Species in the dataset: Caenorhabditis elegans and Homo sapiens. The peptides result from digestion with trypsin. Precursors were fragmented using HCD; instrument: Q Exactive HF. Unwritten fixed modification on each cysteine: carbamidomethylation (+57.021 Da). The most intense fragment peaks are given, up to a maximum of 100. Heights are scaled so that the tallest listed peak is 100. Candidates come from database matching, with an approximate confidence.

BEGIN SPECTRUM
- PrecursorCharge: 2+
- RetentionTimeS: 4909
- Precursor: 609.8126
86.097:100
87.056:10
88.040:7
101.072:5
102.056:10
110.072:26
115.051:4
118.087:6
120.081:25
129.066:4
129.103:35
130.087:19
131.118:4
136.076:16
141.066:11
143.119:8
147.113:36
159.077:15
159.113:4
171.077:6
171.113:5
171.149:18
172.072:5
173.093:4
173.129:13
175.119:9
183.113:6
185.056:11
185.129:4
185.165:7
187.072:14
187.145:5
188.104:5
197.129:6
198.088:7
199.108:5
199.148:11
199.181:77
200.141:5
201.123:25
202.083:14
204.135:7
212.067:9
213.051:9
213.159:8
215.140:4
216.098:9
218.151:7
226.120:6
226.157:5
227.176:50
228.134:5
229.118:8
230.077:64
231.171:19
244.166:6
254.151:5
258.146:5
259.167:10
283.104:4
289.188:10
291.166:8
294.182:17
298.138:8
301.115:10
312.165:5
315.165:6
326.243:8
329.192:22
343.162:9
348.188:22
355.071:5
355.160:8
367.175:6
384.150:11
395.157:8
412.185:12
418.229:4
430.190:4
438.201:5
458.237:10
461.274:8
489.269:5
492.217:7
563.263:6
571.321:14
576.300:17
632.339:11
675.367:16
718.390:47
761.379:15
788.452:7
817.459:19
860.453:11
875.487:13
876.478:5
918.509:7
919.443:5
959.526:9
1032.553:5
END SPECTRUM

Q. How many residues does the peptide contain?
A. Its length is 11 residues.

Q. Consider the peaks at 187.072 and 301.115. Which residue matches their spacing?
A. That is a gap of 114.043, so it matches asparagine (N) (residue mass 114.043).

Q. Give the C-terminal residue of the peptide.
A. Arginine (R)

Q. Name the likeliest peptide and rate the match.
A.
1) GENTVFLQ(+0.98)GPR (0.99)

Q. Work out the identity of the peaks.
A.
86.097,L/I immonium
87.056,N immonium
102.056,E immonium
120.081,F immonium
159.077,a2
175.119,y1
187.072,b2
283.104,b3-H2O
301.115,b3
312.165,y3-NH3
315.165,int(NTV)
329.192,y3
384.150,b4-H2O
458.237,y4
461.274,int(TVFL)
489.269,int(VFLQ(+0.98))
571.321,y5
718.390,y6
761.379,b7
817.459,y7
918.509,y8
1032.553,y9